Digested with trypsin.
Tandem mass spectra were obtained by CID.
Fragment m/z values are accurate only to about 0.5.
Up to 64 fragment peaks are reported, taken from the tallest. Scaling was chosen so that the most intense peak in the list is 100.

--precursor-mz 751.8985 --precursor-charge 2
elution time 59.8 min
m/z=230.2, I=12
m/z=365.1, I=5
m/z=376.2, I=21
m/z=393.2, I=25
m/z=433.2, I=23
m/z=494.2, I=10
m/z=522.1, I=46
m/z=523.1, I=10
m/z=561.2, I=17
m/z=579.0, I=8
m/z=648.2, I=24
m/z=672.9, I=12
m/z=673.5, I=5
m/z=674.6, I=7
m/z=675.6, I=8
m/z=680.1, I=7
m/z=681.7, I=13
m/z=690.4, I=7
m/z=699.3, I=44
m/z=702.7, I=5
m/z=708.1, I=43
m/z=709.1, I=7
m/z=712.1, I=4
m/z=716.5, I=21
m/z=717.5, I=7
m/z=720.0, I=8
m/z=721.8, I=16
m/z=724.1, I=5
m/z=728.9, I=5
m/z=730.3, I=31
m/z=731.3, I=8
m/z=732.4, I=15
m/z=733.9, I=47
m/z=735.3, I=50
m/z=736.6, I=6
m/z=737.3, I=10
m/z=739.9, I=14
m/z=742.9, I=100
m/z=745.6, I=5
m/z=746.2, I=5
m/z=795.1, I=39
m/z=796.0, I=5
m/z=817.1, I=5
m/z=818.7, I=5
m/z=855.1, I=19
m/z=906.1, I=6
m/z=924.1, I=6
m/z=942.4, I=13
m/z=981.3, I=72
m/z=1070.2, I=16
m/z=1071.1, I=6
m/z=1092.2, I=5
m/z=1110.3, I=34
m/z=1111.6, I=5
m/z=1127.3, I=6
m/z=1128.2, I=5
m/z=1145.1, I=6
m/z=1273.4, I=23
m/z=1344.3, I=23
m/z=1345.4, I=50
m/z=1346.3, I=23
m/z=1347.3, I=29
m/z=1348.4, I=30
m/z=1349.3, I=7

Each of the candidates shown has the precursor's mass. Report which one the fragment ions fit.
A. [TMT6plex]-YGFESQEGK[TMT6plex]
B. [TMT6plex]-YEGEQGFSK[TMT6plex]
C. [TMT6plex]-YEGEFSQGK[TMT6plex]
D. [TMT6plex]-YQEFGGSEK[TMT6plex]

C
b and y ion matches: 8 for A, 10 for B, 16 for C and 4 for D.

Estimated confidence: secure
Fragment ions:
| m/z | ion |
|---|---|
| 365.1 | a1 |
| 376.2 | y1 |
| 393.2 | b1 |
| 433.2 | y2 |
| 494.2 | a2 |
| 522.1 | b2 |
| 523.1 | b2 isotope |
| 561.2 | y3 |
| 579.0 | b3 |
| 648.2 | y4 |
| 680.1 | a4 |
| 708.1 | b4 |
| 709.1 | b4 isotope |
| 742.9 | prec-H2O++ |
| 795.1 | y5 |
| 796.0 | y5 isotope |
| 855.1 | b5 |
| 942.4 | b6 |
| 981.3 | y7 |
| 1070.2 | b7 |
| 1071.1 | b7 isotope |
| 1110.3 | y8 |
| 1127.3 | b8 |
| 1128.2 | b8 isotope |